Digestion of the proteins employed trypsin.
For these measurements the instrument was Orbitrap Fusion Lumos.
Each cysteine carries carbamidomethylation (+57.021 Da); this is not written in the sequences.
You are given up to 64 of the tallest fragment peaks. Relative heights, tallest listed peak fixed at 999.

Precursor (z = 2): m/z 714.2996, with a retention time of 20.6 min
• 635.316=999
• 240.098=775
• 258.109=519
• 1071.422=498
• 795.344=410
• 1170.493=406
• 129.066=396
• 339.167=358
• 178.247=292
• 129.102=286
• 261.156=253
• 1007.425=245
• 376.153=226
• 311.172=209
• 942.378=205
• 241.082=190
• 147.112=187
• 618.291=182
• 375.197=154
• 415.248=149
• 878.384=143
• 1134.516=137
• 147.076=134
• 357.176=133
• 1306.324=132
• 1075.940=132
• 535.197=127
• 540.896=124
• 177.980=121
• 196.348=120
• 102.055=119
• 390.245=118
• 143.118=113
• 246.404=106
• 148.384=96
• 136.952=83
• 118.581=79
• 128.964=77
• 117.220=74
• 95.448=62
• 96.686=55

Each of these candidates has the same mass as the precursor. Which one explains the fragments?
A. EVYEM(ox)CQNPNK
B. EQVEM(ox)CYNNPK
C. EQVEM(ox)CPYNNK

Option: C; peptide: EQVEM(ox)CPYNNK. The counts of b and y ions that match are 2 for A, 8 for B and 10 for C.

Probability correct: 99%
Annotated peaks: [(102.055, "a1"), (129.102, "y1-H2O"), (147.112, "y1"), (240.098, "b2-H2O"), (241.082, "b2-NH3"), (258.109, "b2"), (261.156, "y2"), (339.167, "b3-H2O"), (357.176, "b3"), (375.197, "y3"), (376.153, "int. VEM(ox)"), (535.197, "int. CPYN"), (618.291, "y5-NH3"), (635.316, "y5"), (795.344, "y6"), (878.384, "y7-CH4SO"), (942.378, "y7"), (1007.425, "y8-CH4SO"), (1071.422, "y8"), (1170.493, "y9")]